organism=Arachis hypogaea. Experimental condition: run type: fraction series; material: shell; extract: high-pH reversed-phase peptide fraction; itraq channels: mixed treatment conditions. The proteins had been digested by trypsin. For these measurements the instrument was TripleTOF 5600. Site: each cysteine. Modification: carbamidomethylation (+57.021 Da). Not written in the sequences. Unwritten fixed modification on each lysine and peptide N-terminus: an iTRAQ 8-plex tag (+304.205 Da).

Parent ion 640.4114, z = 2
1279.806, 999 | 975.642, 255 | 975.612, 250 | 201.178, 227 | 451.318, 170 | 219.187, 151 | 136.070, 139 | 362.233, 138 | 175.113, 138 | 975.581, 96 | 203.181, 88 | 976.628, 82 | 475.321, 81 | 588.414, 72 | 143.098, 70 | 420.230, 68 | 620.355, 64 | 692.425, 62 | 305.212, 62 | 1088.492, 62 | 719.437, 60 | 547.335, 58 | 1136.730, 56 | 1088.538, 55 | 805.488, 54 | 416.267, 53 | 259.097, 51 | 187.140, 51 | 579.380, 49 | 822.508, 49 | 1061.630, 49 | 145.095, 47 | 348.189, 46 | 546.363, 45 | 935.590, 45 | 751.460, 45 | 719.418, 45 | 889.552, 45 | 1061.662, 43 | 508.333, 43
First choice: GILYALVAR - probable
Theoretical neutral mass: 1278.7967 Da; Precursor mass error: +9.0 ppm; Share of listed intensity explained: 35%; Bonds covered: 5 of 8; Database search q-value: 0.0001; Precursor neutral mass: 1278.808 Da; Order not fixed by the main ion series: L3-Y4, V7-R9
Labelled peaks: {"y7": 805.488, "b1": 362.233, "b2": 475.321, "b4": 751.460, "b5": 822.508, "b6": 935.590, "p": 1279.806, "cleaved tag": 305.212}